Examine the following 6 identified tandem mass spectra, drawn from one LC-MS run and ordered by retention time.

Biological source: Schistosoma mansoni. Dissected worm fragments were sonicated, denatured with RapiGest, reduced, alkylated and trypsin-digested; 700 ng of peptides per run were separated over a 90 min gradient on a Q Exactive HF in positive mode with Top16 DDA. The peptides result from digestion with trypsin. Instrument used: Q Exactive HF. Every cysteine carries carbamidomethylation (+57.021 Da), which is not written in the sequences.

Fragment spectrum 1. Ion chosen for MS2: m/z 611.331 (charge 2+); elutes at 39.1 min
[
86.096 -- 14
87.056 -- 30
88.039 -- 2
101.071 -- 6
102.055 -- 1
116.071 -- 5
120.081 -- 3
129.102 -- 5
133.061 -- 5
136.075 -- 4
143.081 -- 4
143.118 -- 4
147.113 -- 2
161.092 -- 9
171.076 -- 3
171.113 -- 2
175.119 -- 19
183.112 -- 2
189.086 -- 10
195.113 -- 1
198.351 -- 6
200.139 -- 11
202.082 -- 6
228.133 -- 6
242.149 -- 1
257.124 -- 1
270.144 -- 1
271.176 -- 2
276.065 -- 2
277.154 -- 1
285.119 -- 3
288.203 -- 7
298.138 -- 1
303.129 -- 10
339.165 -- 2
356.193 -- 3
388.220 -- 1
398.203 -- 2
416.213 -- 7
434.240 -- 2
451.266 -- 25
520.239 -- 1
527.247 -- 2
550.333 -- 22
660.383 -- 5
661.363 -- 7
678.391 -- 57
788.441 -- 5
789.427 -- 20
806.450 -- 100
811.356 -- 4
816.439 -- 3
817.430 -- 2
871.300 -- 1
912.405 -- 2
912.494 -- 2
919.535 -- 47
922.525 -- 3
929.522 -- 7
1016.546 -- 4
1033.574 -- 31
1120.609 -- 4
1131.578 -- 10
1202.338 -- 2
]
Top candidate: TSNLQQVYIR
Match confidence: 99%
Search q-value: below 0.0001
Order not shown by the fragments: none
Explained peaks: 86.096 = Imm-L/I | 87.056 = Imm-N | 101.071 = Imm-Q | 136.075 = Imm-Y | 161.092 = a2+ | 171.076 = b2-H2O+ | 175.119 = y1+ | 189.086 = b2+ | 200.139 = internal NL-CO | 202.082 = internal SN | 228.133 = internal NL | 242.149 = internal LQ | 257.124 = internal QQ | 271.176 = y2-NH3+ | 277.154 = internal YI | 285.119 = b3-H2O+ | 288.203 = y2+ | 303.129 = b3+ | 356.193 = internal NLQ | 388.220 = a4+ | 398.203 = b4-H2O+ | 416.213 = b4+ | 434.240 = y3-NH3+ | 451.266 = y3+ | 527.247 = b5-NH3+ | 550.333 = y4+ | 661.363 = y5-NH3+ | 678.391 = y5+ | 789.427 = y6-NH3+ | 806.450 = y6+ | 919.535 = y7+ | 1016.546 = y8-NH3+ | 1033.574 = y8+ | 1120.609 = y9+

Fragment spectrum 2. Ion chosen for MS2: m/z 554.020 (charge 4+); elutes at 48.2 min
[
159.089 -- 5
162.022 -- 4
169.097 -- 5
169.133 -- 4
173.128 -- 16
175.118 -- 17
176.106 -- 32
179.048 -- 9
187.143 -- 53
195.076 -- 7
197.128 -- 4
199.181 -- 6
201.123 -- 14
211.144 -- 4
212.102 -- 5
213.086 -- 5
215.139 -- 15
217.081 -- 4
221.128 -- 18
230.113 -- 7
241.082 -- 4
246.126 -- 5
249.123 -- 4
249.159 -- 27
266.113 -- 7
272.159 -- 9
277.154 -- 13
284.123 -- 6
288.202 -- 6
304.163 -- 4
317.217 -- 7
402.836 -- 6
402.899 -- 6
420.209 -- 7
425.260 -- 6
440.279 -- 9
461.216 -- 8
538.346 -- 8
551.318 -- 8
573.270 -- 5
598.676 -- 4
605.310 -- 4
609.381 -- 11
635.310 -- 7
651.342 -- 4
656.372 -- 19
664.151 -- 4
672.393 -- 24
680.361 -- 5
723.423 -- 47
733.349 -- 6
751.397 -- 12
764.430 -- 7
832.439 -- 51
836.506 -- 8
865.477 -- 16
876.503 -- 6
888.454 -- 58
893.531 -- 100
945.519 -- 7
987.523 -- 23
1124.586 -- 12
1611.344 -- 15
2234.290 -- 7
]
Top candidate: FTQETDNGPVHVHAEFSGLK
Match confidence: 90%
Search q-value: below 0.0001
Order not shown by the fragments: F1-T2, Q3-V10, F16-S17, G18-K20
Explained peaks: 221.128 = a2+ | 249.123 = b2+ | 317.217 = y3+ | 551.318 = y5+ | 680.361 = y6+ | 751.397 = y7+ | 888.454 = y8+ | 987.523 = y9+ | 1124.586 = y10+
Probable second peptide in the scan: TLGINALHIR (2+, m/z 554.33): 175.118 = y1+ | 215.139 = b2+ | 272.159 = b3+ | 288.202 = y2+ | 425.260 = y3+ | 538.346 = y4+ | 609.381 = y5+ | 723.423 = y6+ | 836.506 = y7+ | 893.531 = y8+

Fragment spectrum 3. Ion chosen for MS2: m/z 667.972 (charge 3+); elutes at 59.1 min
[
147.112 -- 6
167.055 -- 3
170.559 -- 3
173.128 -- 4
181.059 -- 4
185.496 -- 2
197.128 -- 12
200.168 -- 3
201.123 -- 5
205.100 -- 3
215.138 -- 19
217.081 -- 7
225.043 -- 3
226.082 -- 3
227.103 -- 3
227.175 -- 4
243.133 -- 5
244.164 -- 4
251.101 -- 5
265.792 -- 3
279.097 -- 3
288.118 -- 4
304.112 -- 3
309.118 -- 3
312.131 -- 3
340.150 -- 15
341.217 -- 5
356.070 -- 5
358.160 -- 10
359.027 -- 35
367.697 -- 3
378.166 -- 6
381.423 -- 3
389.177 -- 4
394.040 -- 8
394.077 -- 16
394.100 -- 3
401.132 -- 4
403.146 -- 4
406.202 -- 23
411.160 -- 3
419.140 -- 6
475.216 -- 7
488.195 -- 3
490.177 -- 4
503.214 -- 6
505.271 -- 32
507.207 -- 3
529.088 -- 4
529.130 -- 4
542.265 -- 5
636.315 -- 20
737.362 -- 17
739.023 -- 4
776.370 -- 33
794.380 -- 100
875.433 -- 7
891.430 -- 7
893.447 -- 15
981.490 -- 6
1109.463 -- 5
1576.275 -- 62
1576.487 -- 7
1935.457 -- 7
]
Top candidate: EIDYVSDTDAVGTMVSSGR
Match confidence: 90%
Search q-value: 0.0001
Order not shown by the fragments: E1-I2, Y4-A10, S16-R19
Explained peaks: 215.138 = a2+ | 217.081 = internal DT | 243.133 = b2+ | 251.101 = internal DY-CO | 279.097 = internal DY | 288.118 = internal TDA | 304.112 = internal SDT | 340.150 = b3-H2O+ | 358.160 = b3+ | 378.166 = internal DYV | 389.177 = y4-NH3+ | 403.146 = internal DTDA | 406.202 = y4+ | 419.140 = internal SDTD | 503.214 = b4-H2O+ | 505.271 = y5+ | 636.315 = y6+ | 737.362 = y7+ | 776.370 = y8-H2O+ | 794.380 = y8+ | 875.433 = y9-H2O+ | 893.447 = y9+ | 1109.463 = b10+

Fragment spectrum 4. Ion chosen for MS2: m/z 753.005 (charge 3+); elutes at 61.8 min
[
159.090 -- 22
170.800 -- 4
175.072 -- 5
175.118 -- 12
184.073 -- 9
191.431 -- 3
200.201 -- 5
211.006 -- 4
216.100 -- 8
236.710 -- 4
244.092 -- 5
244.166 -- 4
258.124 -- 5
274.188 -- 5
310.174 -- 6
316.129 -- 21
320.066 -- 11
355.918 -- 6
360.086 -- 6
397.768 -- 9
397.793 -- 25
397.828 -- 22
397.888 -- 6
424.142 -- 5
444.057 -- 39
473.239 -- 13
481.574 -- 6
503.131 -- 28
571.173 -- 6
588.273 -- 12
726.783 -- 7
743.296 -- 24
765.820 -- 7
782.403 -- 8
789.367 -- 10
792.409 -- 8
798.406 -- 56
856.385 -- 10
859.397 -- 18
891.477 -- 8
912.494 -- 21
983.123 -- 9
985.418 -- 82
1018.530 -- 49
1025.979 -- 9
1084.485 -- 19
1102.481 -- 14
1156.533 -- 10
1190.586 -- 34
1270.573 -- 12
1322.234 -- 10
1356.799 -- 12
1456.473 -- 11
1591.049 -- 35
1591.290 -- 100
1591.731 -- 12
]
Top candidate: DSDGRPDIEVANEAWEYYK
Match confidence: 90%
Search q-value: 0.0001
Order not shown by the fragments: D1-D7, N12-E13, A14-E16, Y18-K19
Explained peaks: 159.090 = Imm-W | 175.072 = a2+ | 310.174 = y2+ | 473.239 = y3+ | 743.296 = b7+ | 856.385 = b8+ | 859.397 = y6+ | 985.418 = b9+ | 1084.485 = b10+ | 1102.481 = y8+

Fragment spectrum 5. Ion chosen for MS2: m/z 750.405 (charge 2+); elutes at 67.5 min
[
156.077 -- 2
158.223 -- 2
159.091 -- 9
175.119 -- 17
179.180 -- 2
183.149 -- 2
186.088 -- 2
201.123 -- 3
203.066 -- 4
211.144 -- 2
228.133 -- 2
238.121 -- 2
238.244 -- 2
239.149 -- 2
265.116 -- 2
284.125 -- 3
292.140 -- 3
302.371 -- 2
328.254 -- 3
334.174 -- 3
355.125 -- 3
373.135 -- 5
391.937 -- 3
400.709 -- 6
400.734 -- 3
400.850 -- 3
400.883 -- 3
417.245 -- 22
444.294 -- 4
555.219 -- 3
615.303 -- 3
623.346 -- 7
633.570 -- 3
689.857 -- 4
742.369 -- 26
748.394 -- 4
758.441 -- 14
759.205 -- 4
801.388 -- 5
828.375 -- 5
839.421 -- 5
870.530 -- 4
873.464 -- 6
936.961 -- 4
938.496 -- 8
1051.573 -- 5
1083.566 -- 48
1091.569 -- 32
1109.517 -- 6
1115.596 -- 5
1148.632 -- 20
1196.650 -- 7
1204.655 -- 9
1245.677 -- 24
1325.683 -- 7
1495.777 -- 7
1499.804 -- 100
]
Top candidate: VRELEDLLDLER
Match confidence: 99%
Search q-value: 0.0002
Order not shown by the fragments: V1-E3, L4-E5, L7-D9
Explained peaks: 175.119 = y1+ | 239.149 = b2-NH3+ | 417.245 = y3+ | 742.369 = b6+ | 758.441 = y6+ | 873.464 = y7+ | 1083.566 = b9+ | 1115.596 = y9+ | 1196.650 = b10+ | 1325.683 = b11+ | 1499.804 = precursor+
Probable second peptide in the scan: GVVPPLVTTDFISR (2+, m/z 750.92): 839.421 = y7+ | 938.496 = y8+ | 1051.573 = y9+ | 1148.632 = y10+ | 1245.677 = y11+

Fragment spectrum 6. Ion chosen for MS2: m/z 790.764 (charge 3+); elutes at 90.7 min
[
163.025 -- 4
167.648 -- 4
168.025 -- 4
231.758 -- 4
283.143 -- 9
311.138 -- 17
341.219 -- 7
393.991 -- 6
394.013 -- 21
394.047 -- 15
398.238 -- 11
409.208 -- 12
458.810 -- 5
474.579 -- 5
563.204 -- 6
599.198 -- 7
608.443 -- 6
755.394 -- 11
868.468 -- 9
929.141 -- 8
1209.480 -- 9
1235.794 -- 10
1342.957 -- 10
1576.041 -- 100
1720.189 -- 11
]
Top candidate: YFILPESLPLDTLLIDEGPPK
Match confidence: 90%
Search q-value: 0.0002
Order not shown by the fragments: Y1-F2, I3-L13, I15-E17, P19-K21
Explained peaks: 283.143 = a2+ | 311.138 = b2+ | 341.219 = y3+ | 398.238 = y4+ | 755.394 = y7+ | 868.468 = y8+